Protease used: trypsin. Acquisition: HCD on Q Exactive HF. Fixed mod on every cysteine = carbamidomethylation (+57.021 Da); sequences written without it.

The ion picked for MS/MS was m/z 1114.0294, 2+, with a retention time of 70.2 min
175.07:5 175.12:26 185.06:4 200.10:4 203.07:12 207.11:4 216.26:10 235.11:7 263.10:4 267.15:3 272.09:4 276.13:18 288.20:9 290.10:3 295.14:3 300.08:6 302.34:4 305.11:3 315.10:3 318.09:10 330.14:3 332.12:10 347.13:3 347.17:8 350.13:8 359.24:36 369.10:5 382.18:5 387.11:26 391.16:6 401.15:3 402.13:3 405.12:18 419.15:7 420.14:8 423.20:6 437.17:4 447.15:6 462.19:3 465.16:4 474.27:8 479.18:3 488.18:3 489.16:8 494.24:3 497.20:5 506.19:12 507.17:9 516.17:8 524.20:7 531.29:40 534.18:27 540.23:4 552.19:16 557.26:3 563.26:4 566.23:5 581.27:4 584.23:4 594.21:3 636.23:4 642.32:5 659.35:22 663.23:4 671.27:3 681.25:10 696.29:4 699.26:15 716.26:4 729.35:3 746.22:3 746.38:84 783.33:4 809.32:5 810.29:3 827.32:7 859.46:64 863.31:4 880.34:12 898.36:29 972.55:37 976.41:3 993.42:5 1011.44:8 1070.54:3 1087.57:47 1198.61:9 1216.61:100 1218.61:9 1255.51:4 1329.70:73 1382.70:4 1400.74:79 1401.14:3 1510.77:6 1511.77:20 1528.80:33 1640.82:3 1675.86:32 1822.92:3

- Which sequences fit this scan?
  DSDSFFQAIEDILSQGDAIR (confident, 99%)

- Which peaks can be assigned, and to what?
  175.07 -> a2 | 175.12 -> y1 | 185.06 -> b2-H2O | 200.10 -> int(QA) | 203.07 -> b2 | 207.11 -> int(SF-CO) | 235.11 -> int(SF) | 267.15 -> int(FF-CO) | 276.13 -> int(FQ) | 288.20 -> y2 | 290.10 -> a3 | 295.14 -> int(FF) | 300.08 -> b3-H2O | 318.09 -> b3 | 332.12 -> int(DSF-H2O) | 350.13 -> int(DSF) | 359.24 -> y3 | 382.18 -> int(SFF) | 387.11 -> b4-H2O | 405.12 -> b4 | 423.20 -> int(FFQ) | 437.17 -> int(SDSF) | 474.27 -> y4 | 494.24 -> int(FFQA) | 497.20 -> int(DSFF) | 524.20 -> a5 | 531.29 -> y5 | 534.18 -> b5-H2O | 552.19 -> b5 | 642.32 -> y6-NH3 | 659.35 -> y6 | 671.27 -> a6 | 681.25 -> b6-H2O | 699.26 -> b6 | 729.35 -> y7-NH3 | 746.38 -> y7 | 810.29 -> b7-NH3 | 827.32 -> b7 | 859.46 -> y8 | 880.34 -> b8-H2O | 898.36 -> b8 | 972.55 -> y9 | 1011.44 -> b9 | 1070.54 -> y10-NH3 | 1087.57 -> y10 | 1198.61 -> y11-H2O | 1216.61 -> y11 | 1255.51 -> b11 | 1329.70 -> y12 | 1400.74 -> y13 | 1511.77 -> y14-NH3 | 1528.80 -> y14 | 1675.86 -> y15 | 1822.92 -> y16

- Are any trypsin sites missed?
  None.

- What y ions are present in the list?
  y1, y2, y3, y4, y5, y6, y7, y8, y9, y10, y11, y12, y13, y14, y15 and y16.